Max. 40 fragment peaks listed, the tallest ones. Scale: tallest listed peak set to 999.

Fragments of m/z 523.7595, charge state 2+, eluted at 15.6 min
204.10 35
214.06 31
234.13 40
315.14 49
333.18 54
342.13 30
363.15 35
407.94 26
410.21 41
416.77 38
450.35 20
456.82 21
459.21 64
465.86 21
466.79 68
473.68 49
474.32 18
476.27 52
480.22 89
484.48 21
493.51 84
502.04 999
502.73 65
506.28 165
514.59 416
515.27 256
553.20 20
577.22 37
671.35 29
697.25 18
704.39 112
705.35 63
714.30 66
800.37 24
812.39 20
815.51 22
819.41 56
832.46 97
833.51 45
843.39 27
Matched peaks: 204.10 -> y2+ | 315.14 -> y3-H2O+ | 333.18 -> y3+ | 342.13 -> b3+ | 410.21 -> y7++ | 466.79 -> y8++ | 514.59 -> precursor-H2O++ | 577.22 -> y5+ | 697.25 -> b6-NH3+ | 714.30 -> b6+ | 819.41 -> y7+ | 843.39 -> b7+
Leading candidate: [Carbamyl]-ALNKEDEGK
Est. probability: 85%
Close rivals: none found
Modifications: carbamylation on the N-terminus
Formula: C42H71N13O18
Monoisotopic mass: 1045.5040 Da
Precursor error: +0.4 ppm
From protein: Fe(3+)-citrate-binding protein YfmC (yfmC, O34348)
Residues: 166-174
Protein's organism: Bacillus subtilis
Measured neutral mass: 1045.504 Da
Residues the ladder does not order: E5-D6, G8-K9

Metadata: Sample species: Bacillus subtilis subsp. subtilis str. 168. Experimental condition: strain: 168 trp+; material: cells; extract: Lys-C digest; method: LTQ Orbitrap Elite, CID. The experiment used CID for fragmentation. Fragment masses are of low resolution, good to about 0.5 m/z.